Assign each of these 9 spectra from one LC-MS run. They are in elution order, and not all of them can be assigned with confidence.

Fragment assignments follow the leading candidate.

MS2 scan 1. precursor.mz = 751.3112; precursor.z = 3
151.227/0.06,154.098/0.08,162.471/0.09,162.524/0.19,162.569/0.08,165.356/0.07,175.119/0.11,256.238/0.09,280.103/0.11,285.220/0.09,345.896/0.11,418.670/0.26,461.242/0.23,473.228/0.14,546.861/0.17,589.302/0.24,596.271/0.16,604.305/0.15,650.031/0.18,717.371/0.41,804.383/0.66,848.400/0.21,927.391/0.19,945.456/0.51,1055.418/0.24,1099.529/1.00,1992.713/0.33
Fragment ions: 175.12 (y1), 461.24 (y5), 589.30 (y6), 717.37 (y7), 848.40 (y8), 945.46 (y9), 473.23 (y9++), 1099.53 (y11), 1055.42 (b12-H3PO4)
Likeliest peptide: DSGS(ph)EHGGFAAGPGPMQQGAASR 0.45 or DS(ph)GSEHGGFAAGPGPMQQGAASR 0.45
Too few site-determining ions to place the modification firmly.
Source protein: Transcriptional activator protein Pur-alpha-like (LOC113057695, A0A6P6LCG1); Protein positions: 5-27

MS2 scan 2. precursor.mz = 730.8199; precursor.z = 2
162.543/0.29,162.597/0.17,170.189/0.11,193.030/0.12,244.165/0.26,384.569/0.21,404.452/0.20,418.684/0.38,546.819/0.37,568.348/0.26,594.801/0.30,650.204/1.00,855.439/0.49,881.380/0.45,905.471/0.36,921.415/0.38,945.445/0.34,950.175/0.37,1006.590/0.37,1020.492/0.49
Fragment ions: 244.17 (y2), 568.35 (y5), 905.47 (y8), 1020.49 (y9), 594.80 (y11-H3PO4++)
Likeliest peptide: SSS(ph)VDSYSPNLPK 0.45 or S(ph)SSVDSYSPNLPK 0.30 or SS(ph)SVDSYSPNLPK 0.10
Too few site-determining ions to place the modification firmly.
Source protein: LOW QUALITY PROTEIN: microtubule-associated protein 1A-like (LOC113106275, A0A6P6PRR7); Protein positions: 1492-1504

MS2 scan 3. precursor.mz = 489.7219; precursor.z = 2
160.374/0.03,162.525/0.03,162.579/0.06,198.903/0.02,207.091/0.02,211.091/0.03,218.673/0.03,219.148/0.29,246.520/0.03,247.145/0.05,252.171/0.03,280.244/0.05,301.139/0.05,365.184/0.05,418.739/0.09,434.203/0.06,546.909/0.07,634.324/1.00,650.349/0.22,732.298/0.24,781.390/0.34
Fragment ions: 365.18 (y3), 732.30 (y6), 247.15 (b2), 434.20 (y4-H3PO4), 634.32 (y6-H3PO4), 781.39 (y7-H3PO4), 219.15 (a2)
Likeliest peptide: VFSLS(ph)MSK 0.70 or VFS(ph)LSMSK 0.20 or VFSLSMS(ph)K 0.05
Too few site-determining ions to place the modification firmly.

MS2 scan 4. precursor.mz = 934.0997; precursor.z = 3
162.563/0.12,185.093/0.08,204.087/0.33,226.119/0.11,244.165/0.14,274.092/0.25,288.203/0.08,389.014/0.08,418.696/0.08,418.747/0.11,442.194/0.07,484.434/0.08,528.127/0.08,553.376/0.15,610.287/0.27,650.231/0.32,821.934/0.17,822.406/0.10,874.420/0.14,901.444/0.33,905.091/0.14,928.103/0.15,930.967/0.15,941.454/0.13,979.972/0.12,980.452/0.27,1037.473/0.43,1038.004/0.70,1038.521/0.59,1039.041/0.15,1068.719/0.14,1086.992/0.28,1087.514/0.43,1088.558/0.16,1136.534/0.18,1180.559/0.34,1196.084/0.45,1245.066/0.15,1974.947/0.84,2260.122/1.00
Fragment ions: 288.20 (y2), 822.41 (y13++), 979.97 (y16++), 1037.47 (y17++), 1086.99 (y18++), 1136.53 (y19++), 905.09 (y23+++), 185.09 (b2), 442.19 (b4), 821.93 (y14-H3PO4++), 930.97 (y16-H3PO4++), 1038.00 (y18-H3PO4++), 610.29 (b6-H2O), 901.44 (p-H3PO4+++), 928.10 (p-H2O+++)
Likeliest peptide: SPQESVVDMSPVESFRS(ph)PSKEELR 0.50 or SPQESVVDMSPVESFRSPS(ph)KEELR 0.25 or SPQESVVDMSPVES(ph)FRSPSKEELR 0.15
Too few site-determining ions to place the modification firmly.
Source protein: Syndetin-like isoform X1 (LOC113062046, A0A6P6LV77); Protein positions: 15-38

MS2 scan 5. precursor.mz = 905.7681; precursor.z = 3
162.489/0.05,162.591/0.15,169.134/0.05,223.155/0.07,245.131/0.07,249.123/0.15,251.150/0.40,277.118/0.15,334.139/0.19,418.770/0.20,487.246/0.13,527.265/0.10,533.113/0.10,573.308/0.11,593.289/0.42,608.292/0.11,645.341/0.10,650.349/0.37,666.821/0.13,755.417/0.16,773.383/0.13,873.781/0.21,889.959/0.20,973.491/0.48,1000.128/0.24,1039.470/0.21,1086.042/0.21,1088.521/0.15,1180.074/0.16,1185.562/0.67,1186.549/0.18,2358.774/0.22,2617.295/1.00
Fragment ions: 773.38 (y6), 973.49 (y8), 487.25 (y8++), 1088.52 (y9), 1185.56 (y10), 593.29 (y10++), 666.82 (y11++), 277.12 (b2), 334.14 (b3), 1086.04 (y19-H3PO4++), 249.12 (a2)
Likeliest peptide: FEGLTIAQKS(ph)LDFPDTVERPEDK 0.70 or FEGLT(ph)IAQKSLDFPDTVERPEDK 0.20
Too few site-determining ions to place the modification firmly.
Source protein: Protein PRRC2C-like isoform X1 (LOC113063053, A0A6P6LWZ4); Protein positions: 945-967

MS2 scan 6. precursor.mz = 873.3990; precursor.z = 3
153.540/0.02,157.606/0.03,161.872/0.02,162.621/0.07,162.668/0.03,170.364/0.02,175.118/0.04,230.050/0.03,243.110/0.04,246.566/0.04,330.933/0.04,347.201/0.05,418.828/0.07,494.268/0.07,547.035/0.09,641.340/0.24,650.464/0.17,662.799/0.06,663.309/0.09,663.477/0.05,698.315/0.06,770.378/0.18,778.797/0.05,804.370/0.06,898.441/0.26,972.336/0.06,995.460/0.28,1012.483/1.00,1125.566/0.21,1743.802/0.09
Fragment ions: 175.12 (y1), 347.20 (y3), 494.27 (y4), 641.34 (y5), 770.38 (y6), 898.44 (y7), 1012.48 (y8), 1125.57 (y9), 995.46 (y8-NH3), 804.37 (b7-NH3), 662.80 (b12-H3PO4++), 698.32 (b13-H3PO4++), 243.11 (int(NQ))
Likeliest peptide: LSYDKVDFSS(ph)AEAINQEFFATR 0.40 or LSYDKVDFS(ph)SAEAINQEFFATR 0.35 or LS(ph)YDKVDFSSAEAINQEFFATR 0.15
Too few site-determining ions to place the modification firmly.

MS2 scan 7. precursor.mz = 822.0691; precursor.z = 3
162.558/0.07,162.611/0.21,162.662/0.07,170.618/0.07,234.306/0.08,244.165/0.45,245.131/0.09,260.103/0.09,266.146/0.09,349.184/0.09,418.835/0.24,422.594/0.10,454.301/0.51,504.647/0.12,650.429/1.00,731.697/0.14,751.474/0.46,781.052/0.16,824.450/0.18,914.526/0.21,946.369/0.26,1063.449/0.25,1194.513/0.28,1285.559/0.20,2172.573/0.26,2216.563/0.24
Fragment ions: 244.17 (y2), 454.30 (y4), 650.43 (y6), 751.47 (y7), 914.53 (y8), 1063.45 (b9), 1194.51 (b10), 170.62 (y3-NH3++), 946.37 (b8-H2O), 245.13 (int(ML))
Likeliest peptide: IPC(cam)VS(ph)PETVMLDQYTPVPLPK 0.90
Calculated monoisotopic mass: 2463.1831 Da; Source protein: Ankyrin-1 (LOC113064229, A0A6P6M1Y2); Protein positions: 940-960; Residues the ladder does not order: I1-V9, L11-Q13, P16-V17, P18-L19, P20-K21

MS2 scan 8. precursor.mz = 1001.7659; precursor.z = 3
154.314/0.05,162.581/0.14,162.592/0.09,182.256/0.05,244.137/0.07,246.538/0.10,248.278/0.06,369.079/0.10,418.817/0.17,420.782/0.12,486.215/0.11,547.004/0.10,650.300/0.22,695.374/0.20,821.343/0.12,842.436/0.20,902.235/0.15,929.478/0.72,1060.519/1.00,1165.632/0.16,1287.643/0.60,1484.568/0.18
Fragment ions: 695.37 (y6), 842.44 (y7), 929.48 (y8), 1060.52 (y9), 1287.64 (y12), 369.08 (b3)
Likeliest peptide: NSS(ph)PNSTISNNSNDGFGGLMSFASNLYK 0.35 or NS(ph)SPNSTISNNSNDGFGGLMSFASNLYK 0.10
Too few site-determining ions to place the modification firmly.

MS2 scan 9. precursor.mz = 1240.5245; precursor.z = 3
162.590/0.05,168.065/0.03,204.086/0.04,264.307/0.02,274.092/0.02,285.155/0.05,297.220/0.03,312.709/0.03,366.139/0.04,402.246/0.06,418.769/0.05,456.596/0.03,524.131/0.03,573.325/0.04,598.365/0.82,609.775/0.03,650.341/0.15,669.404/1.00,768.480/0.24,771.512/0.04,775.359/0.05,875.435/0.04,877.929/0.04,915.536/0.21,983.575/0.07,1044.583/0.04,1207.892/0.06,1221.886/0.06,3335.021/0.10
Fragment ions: 402.25 (y3), 598.37 (y5), 669.40 (y6), 915.54 (y8), 1044.58 (y9), 285.16 (b3)
Likeliest peptide: AVNFIEEAMQIDS(ph)ENGEDEDDDEEFVAPVINR 0.60

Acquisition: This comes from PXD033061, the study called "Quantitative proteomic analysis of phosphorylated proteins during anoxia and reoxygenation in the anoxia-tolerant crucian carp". The origin of the sample is Carassius carassius. Conditions of this sample: material: brain; extract: phosphopeptides (TiO2 enrichment). Digestion was done with trypsin. The peptides were measured on Q Exactive.